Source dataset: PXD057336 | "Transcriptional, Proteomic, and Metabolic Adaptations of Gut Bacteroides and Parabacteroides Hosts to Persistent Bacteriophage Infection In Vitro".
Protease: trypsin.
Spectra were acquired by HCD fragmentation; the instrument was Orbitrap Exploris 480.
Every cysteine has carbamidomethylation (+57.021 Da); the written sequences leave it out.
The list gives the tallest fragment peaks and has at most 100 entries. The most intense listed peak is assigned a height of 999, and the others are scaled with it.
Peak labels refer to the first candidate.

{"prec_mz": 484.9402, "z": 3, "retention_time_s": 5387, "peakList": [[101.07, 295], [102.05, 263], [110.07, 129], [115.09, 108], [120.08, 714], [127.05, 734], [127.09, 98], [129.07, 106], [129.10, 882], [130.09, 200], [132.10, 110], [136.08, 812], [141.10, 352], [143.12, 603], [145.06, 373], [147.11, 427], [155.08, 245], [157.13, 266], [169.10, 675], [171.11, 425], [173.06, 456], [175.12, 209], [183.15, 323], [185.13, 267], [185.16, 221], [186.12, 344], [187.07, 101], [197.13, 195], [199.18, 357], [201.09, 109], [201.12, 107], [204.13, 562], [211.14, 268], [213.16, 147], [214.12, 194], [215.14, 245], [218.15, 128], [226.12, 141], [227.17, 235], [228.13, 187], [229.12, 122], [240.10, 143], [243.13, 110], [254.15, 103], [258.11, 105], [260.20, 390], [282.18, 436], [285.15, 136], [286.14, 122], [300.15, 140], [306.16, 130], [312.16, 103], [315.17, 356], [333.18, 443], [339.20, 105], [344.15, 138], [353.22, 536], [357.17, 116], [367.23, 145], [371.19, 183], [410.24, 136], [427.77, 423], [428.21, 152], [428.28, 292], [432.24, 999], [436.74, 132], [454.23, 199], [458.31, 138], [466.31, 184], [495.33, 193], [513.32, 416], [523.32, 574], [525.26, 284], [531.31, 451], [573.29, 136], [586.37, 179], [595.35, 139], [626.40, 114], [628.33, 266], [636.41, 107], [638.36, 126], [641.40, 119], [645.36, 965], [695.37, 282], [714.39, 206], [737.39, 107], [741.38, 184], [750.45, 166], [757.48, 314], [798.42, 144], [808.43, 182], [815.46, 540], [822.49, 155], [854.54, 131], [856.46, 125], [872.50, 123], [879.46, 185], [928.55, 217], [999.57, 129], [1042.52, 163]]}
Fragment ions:
147.11 → y1 +K
204.13 → y2 +G
333.18 → y3 +E
432.24 → y4 +V
531.31 → y5 +V
645.36 → y6 +N
815.46 → y8 +GL
928.55 → y9 +L
999.57 → y10 +A
173.06 → b2 +GD
454.23 → b5 +PAL
525.26 → b6 +A
695.37 → b8 +LG
129.10 → y1-H2O
130.09 → y1-NH3
186.12 → y2-H2O
315.17 → y3-H2O
628.33 → y6-NH3
145.06 → a2
282.18 → int PAL
285.15 → int GLN
286.14 → int VEG
353.22 → int PALA
523.32 → int PALALG
102.05 → immonium E
Best hit: GDPALALGLNVVEGK, probability 99%
Calculated mass: 1451.7984 Da | Precursor error: +0.3 ppm | Backbone bonds with an ion: 11 of 14 | Precursor neutral mass: 1451.799 Da